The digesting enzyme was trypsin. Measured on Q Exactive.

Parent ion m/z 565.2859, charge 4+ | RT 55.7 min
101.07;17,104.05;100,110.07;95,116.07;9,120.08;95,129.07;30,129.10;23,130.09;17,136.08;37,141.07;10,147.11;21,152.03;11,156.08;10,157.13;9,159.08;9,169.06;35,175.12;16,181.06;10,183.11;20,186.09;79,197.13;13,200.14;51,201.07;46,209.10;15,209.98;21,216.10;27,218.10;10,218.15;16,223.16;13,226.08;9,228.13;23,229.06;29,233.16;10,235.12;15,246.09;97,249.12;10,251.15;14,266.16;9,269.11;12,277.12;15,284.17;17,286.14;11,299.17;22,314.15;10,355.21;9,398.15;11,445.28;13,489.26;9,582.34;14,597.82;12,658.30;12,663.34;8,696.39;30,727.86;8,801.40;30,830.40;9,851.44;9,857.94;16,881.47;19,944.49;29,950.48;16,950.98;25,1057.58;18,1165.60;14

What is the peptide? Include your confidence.
1. MNIGQIFEMHLGYAAHNLAK | confident

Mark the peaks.
| m/z | ion |
|---|---|
| 147.11 | y1 |
| 218.15 | y2 |
| 445.28 | y4 |
| 582.34 | y5 |
| 944.49 | y9 |
| 1057.58 | y10 |
| 597.82 | y11++ |
| 663.34 | y12++ |
| 727.86 | y13++ |
| 801.40 | y14++ |
| 857.94 | y15++ |
| 950.48 | y17++ |
| 246.09 | b2 |
| 129.10 | y1-H2O |
| 130.09 | y1-NH3 |
| 200.14 | y2-H2O |
| 229.06 | b2-NH3 |
| 218.10 | a2 |
| 186.09 | internal GQ |
| 209.10 | internal AH |
| 223.16 | internal HL-CO |
| 228.13 | internal NI |
| 249.12 | internal FE-CO |
| 251.15 | internal HL |
| 269.11 | internal MH |
| 277.12 | internal FE |
| 299.17 | internal IGQ |
| 398.15 | internal EMH |
| 101.07 | Q immonium |
| 104.05 | M immonium |
| 110.07 | H immonium |
| 120.08 | F immonium |
| 136.08 | Y immonium |
| 950.98 | y17++ M+1 |

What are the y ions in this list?
y1, y2, y4, y5, y9, y10, y11, y12, y13, y14, y15 and y17.